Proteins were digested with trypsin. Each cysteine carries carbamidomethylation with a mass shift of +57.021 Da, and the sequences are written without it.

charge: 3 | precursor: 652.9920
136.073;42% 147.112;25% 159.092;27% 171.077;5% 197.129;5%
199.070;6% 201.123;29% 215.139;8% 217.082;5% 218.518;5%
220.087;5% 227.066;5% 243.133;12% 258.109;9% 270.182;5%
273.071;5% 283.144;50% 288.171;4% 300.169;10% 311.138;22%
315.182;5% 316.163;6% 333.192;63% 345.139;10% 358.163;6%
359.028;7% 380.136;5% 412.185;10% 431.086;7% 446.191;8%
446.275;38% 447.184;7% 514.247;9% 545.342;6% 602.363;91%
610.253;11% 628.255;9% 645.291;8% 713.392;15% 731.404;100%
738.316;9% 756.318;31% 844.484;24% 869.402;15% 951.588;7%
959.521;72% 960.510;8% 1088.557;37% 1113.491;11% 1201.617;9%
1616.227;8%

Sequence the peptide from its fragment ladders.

The precursor, m/z 652.9920 with charge state 3+, has neutral mass 1955.954 Da.

Reading the y ions from the C-terminus, with water plus a proton (19.018) as the start:
y1 147.112: +128.094 = K
y2 333.192: +186.080 = W
y3 446.275: +113.083 = L/I
y4 545.342: +99.067 = V
y5 602.363: +57.021 = G
y6 731.404: +129.041 = E
y7 844.484: +113.080 = L/I
y8 959.521: +115.037 = D
y9 1088.557: +129.036 = E
From the last y ion up to MH+: 868.40 = an unassigned stretch

b series read N-terminus first; origin at a proton (1.007):
b2 311.138: +310.131 = possibly F + Y
b3 412.185: +101.047 = T
b5 628.255: +216.070 = possibly D + T, or E + S
b6 756.318: +128.063 = Q
b7 869.402: +113.084 = L/I

So far the sequence reads {310.131}T{216.070}QLEDLEGVLWK, with masses in place of the unread parts. L stands for leucine or isoleucine, which have the same mass.

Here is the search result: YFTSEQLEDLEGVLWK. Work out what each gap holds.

YF weighs 310.132, for the gap of 310.131.
SE weighs 216.075, for the gap of 216.070.
The peptide's calculated mass is 1955.952 Da.

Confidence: 0.99
Interpreted peaks:
136.07	immonium Y
147.11	y1
159.09	immonium W
199.07	internal SE-H2O
215.14	internal LE-CO
217.08	internal SE
243.13	internal LE
258.11	internal EQ
270.18	internal GVL
283.14	a2
300.17	internal LW
311.14	b2
315.18	y2-H2O
316.16	y2-NH3
333.19	y2
345.14	internal SEQ
358.16	internal LED
412.19	b3
446.28	y3
545.34	y4
602.36	y5
610.25	b5-H2O
628.26	b5
713.39	y6-H2O
731.40	y6
756.32	b6
844.48	y7
869.40	b7
959.52	y8
1088.56	y9